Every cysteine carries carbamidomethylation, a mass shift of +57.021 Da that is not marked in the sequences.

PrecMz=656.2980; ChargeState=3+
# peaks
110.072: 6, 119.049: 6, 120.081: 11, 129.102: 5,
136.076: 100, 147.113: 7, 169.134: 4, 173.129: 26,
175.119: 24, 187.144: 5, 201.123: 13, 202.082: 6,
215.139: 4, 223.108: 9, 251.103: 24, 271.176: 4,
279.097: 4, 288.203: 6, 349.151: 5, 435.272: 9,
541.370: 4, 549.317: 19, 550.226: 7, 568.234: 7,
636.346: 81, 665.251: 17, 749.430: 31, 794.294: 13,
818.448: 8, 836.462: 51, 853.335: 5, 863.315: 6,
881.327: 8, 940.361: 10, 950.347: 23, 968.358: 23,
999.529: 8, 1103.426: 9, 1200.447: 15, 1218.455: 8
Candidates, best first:
1. DYDRN[+0.9840]ESSYSLSNFLR	99%
Mods: deamidation on N5
Molecular formula: C84H123N23O32
Theoretical neutral mass: 1965.8704 Da
Explained intensity: 90%
Bond coverage: 13 of 15
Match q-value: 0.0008
Identified fragments: 120.081 = F immonium; 136.076 = Y immonium; 173.129 = SL-CO internal; 175.119 = y(1); 201.123 = SL internal; 202.082 = SN internal; 251.103 = a(2); 271.176 = y(2)-NH3; 279.097 = b(2); 288.203 = y(2); 349.151 = SNF internal; 435.272 = y(3); 549.317 = y(4); 550.226 = b(4); 636.346 = y(5); 665.251 = b(5); 749.430 = y(6); 794.294 = b(6); 818.448 = y(7)-H2O; 836.462 = y(7); 853.335 = a(7); 863.315 = b(7)-H2O; 881.327 = b(7); 940.361 = a(8); 950.347 = b(8)-H2O; 968.358 = b(8); 999.529 = y(8); 1200.447 = b(10)-H2O; 1218.455 = b(10)

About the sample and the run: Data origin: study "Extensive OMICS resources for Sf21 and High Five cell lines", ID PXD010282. The study's record names Spodoptera frugiperda and Trichoplusia ni. Sample details: strain: Sf21; material: cells; extract: tryptic peptides, high pH reversed-phase prefractionated; method: MaxQuant Andromeda peak list, HCD FTMS. Cleaved with trypsin. Processing: isotope clusters collapsed and converted to charge 1; other peaks left as measured.